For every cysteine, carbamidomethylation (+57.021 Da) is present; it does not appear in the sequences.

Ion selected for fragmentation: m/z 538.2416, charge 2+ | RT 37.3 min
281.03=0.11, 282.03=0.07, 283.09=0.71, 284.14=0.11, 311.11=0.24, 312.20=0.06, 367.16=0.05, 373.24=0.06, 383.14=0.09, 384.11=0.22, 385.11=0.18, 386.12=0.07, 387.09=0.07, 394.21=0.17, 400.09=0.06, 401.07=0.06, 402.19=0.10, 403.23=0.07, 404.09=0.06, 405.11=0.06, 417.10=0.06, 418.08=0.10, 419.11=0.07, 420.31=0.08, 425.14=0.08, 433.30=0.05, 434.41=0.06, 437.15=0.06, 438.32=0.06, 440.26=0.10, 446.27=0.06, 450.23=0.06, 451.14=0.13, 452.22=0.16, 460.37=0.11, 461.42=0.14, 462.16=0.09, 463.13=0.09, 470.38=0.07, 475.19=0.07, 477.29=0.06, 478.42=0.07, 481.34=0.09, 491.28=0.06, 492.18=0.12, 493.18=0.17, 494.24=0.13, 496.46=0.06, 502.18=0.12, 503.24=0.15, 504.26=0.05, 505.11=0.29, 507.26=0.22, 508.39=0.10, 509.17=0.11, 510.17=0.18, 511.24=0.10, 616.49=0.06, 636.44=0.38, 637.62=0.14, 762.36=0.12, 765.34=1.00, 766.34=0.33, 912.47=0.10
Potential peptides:
1. YFEELCSK, high
PTMs: only the fixed ones
Chemical formula: C48H70N10O16S
Calculated mass: 1074.4692 Da
Mass error: -0.5 ppm
Share of listed intensity explained: 42%
Backbone bonds with an ion: 5 of 7
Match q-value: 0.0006
Protein's organism: Trypanosoma cruzi
Measured neutral mass: 1074.469 Da
Assigned peaks:
ion	m/z
a2	283.09
b2	311.11
y6 2+	383.14
y3	394.21
b3	440.26
y4	507.26
y4 isotope	508.39
y5	636.44
y5 isotope	637.62
y6	765.34
y6 isotope	766.34
y7	912.47

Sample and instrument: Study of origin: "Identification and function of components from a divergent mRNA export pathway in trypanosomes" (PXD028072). The sample analysed here came from Trypanosoma cruzi Dm28c. The sample: strain: Dm28c; genotype: wild type. The protease used was trypsin. Instrument of acquisition: LTQ Orbitrap XL ETD. Low-resolution MS/MS; allow 0.5 m/z on fragment masses.